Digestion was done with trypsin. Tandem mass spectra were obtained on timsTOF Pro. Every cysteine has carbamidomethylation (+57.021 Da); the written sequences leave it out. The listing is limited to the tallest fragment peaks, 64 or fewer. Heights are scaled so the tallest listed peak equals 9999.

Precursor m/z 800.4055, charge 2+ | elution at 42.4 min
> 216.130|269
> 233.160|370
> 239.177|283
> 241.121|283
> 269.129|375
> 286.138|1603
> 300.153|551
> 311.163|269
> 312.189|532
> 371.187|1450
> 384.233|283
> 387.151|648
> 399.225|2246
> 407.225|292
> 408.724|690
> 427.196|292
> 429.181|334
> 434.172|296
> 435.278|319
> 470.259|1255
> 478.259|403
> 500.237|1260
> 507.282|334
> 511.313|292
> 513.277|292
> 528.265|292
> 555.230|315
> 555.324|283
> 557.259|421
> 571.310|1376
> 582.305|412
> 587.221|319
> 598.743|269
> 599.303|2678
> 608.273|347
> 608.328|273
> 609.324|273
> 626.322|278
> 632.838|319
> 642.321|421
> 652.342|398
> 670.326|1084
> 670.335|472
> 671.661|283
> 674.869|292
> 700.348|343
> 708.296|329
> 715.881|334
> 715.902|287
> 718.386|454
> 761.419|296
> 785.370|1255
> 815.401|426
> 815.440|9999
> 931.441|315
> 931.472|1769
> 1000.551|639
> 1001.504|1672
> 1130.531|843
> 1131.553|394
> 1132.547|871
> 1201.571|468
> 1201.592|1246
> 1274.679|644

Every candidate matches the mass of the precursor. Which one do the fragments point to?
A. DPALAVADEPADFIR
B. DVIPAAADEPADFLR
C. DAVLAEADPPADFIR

Final answer: C, DAVLAEADPPADFIR. How many b and y ions does each candidate match? 3 for A, 2 for B and 12 for C.

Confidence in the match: confident, 99%
Fragment ions:
y3: 435.278
y6: 718.386
y7: 815.440
y9: 1001.504
y10: 1130.531
y11: 1201.592
b3: 286.138
b4: 399.225
b5: 470.259
b6: 599.303
b7: 670.335
b8: 785.370
y10-NH3²⁺: 557.259
b7-H2O: 652.342
a6: 571.310
int. AEAD: 387.151